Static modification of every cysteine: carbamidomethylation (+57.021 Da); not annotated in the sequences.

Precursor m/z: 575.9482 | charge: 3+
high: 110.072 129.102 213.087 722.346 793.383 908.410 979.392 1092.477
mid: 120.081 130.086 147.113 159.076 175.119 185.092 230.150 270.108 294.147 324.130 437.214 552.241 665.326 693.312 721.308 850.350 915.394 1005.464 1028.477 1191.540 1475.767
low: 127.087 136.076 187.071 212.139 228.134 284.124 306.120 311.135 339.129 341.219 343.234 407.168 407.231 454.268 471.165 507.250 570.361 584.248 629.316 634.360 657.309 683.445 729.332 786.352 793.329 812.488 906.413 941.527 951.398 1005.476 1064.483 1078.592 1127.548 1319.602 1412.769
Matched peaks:
147.113 → y1 +K
294.147 → y2 +M(+15.99)
407.231 → y3 +L
634.360 → y5 +VQ
187.071 → b2 +DA
324.130 → b3 +H
471.165 → b4 +M(+15.99)
584.248 → b5 +I
721.308 → b6 +H
850.350 → b7 +E
979.392 → b8 +E
1092.477 → b9 +L
1191.540 → b10 +V
1319.602 → b11 +Q
129.102 → y1-H2O
130.086 → y1-NH3
230.150 → y2-CH4SO
343.234 → y3-CH4SO
570.361 → y5-CH4SO
683.445 → y6-CH4SO
812.488 → y7-CH4SO
941.527 → y8-CH4SO
1078.592 → y9-CH4SO
1475.767 → y12-CH4SO
306.120 → b3-H2O
407.168 → b4-CH4SO
657.309 → b6-CH4SO
786.352 → b7-CH4SO
915.394 → b8-CH4SO
1028.477 → b9-CH4SO
1127.548 → b10-CH4SO
159.076 → a2
693.312 → a6
951.398 → a8
1064.483 → a9
341.219 → internal LVQ
110.072 → imm H
Assignment: DAHM(+15.99)IHEELVQLM(+15.99)K
Posterior probability: 99%
PTMs: oxidation on M4 and oxidation on M13
Chemical formula: C73H120N20O24S2
Monoisotopic mass: 1724.8226 Da
Share of listed intensity explained: 56%
Backbone bonds with an ion: 12 of 13
Order not fixed by the main ion series: D1-A2

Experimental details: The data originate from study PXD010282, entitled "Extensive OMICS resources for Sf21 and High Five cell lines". Species listed for the study: Spodoptera frugiperda and Trichoplusia ni. Experimental condition: strain: Sf21; material: cells; extract: tryptic peptides, high pH reversed-phase prefractionated; method: MaxQuant Andromeda peak list, HCD FTMS. Protein cleavage by trypsin. Charge deconvolution was applied to those fragments whose charge was readable.